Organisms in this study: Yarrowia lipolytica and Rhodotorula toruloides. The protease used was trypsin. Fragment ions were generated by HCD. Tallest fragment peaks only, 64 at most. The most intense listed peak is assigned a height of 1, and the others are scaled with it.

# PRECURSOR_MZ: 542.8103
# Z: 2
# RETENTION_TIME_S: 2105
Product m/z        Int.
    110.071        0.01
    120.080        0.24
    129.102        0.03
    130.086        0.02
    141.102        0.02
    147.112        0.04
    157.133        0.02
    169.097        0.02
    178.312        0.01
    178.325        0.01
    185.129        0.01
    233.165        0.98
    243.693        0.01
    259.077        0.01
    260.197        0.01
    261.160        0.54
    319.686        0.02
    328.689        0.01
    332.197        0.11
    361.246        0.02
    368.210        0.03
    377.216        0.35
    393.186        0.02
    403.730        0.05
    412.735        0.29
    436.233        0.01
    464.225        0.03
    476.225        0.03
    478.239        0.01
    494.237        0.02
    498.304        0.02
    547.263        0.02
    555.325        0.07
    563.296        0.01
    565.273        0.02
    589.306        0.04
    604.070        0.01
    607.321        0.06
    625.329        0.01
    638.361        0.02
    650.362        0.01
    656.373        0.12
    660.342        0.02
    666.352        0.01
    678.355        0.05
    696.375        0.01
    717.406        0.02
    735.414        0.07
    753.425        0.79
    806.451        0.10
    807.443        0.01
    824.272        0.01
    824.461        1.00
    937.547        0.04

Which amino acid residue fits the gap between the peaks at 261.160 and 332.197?
The observed gap, 71.037, agrees with the residue mass of alanine (A), 71.037.

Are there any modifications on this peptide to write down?
No reportable modification.

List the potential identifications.
FIAPTGHTLK
Match confidence: near certain, 99%

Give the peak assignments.
110.071 → imm. H
120.080 → imm. F
129.102 → y1-H2O
130.086 → y1-NH3
141.102 → int. AP-CO
147.112 → y1
157.133 → int. IA-CO
169.097 → int. AP
185.129 → int. IA
233.165 → a2
260.197 → y2
261.160 → b2
319.686 → y6-H2O++
328.689 → y6++
332.197 → b3
361.246 → y3
368.210 → y7-H2O++
377.216 → y7++
393.186 → int. PTGH
403.730 → y8-H2O++
412.735 → y8++
494.237 → int. PTGHT
498.304 → y4
555.325 → y5
607.321 → int. PTGHTL
638.361 → y6-H2O
656.373 → y6
735.414 → y7-H2O
753.425 → y7
806.451 → y8-H2O
807.443 → y8-NH3
824.461 → y8
937.547 → y9

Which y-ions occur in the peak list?
y1, y2, y3, y4, y5, y6, y7, y8 and y9.

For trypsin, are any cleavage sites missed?
Missed sites: 0.

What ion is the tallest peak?
The signal at m/z 824.461 is annotated y8: the last 8 residues (APTGHTLK), charge 1+.